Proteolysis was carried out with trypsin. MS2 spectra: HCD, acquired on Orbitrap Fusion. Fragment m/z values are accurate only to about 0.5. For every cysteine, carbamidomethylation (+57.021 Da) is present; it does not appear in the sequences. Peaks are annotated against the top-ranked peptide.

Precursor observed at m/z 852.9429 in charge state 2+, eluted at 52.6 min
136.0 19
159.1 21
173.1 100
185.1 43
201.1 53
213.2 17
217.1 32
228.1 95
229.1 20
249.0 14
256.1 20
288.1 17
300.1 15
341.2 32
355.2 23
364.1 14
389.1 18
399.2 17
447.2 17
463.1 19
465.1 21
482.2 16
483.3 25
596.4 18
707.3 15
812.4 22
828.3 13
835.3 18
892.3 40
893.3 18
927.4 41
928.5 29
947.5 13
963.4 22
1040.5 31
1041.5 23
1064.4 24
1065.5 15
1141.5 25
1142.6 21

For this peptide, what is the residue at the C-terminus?
Lysine (K)

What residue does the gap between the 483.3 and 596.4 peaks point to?
Observed 113.1, residue mass 113.1, matched to leucine or isoleucine (L/I).

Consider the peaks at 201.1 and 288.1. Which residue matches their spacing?
Gap 87.0: serine (S), residue mass 87.0.

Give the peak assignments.
355.2 (y3+ +TVK(+8)), 483.3 (y4+ +Q), 596.4 (y5+ +I), 812.4 (y7+ +SE), 927.4 (y8+ +D), 1040.5 (y9+ +L), 1141.5 (y10+ +T), 201.1 (b2+ +TV), 288.1 (b3+ +S), 465.1 (y4-H2O+), 707.3 (y6-H2O+), 399.2 (b4-H2O+), 173.1 (a2+), 389.1 (a4+), 928.5 (y8+ 13C), 1041.5 (y9+ 13C), 1142.6 (y10+ 13C)

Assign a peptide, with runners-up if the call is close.
1. TVSEFTLDSEIQTVK(+8) - 0.99

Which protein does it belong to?
NET1-associated nuclear protein 1 (NAN1, Q02931), residues 649 to 663.

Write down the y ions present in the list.
y3, y4, y5, y7, y8, y9 and y10.

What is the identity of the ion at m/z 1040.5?
The peak at m/z 1040.5 is y9+: the last 9 residues (LDSEIQTVK), charge 1+.